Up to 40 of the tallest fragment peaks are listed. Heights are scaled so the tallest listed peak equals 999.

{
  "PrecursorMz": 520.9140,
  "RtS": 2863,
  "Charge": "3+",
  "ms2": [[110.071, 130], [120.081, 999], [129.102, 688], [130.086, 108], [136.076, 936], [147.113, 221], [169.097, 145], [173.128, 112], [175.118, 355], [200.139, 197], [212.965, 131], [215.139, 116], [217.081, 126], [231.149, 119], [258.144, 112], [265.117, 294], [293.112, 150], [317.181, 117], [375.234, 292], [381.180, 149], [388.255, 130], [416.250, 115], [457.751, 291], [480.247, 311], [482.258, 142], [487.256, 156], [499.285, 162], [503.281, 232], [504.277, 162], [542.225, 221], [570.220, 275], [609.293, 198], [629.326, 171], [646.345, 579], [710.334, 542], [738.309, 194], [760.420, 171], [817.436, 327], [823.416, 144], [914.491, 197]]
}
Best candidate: YEGGYPALTEVM(+15.99)SK
Assignment confidence: confident, 99%
Elemental formula: C69H105N15O24S; Theoretical neutral mass: 1559.7178 Da; Precursor mass error: +1.5 ppm; Explained intensity: 47%; From protein: Glioblastoma amplified sequence (NIPSNAP2, Q3SWX4); Protein positions: 130-143; Precursor neutral mass: 1559.720 Da
Marked peaks: 147.113 = y1; 381.180 = y3; 480.247 = y4; 609.293 = y5; 710.334 = y6; 823.416 = y7; 293.112 = b2; 570.220 = b5; 738.309 = b7; 129.102 = y1-H2O; 130.086 = y1-NH3; 317.181 = y3-CH4SO; 416.250 = y4-CH4SO; 487.256 = y9-H2O^2; 265.117 = a2; 542.225 = a5; 136.076 = imm. Y
Likely interfering peptide: KLEQFPGGSIDLQK (3+, m/z 520.62): 388.255 = y3; 499.285 = b4; 503.281 = y4; 760.420 = y7; 817.436 = y8; 914.491 = y9

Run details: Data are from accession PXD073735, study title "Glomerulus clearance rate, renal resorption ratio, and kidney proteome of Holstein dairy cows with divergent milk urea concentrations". Biological source: Bos taurus. Experimental condition: strain: German Holstein; material: kidney cortex and medulla; medium: total mixed ration, 15% crude protein. Digestion protease: trypsin. Run on Q Exactive HF.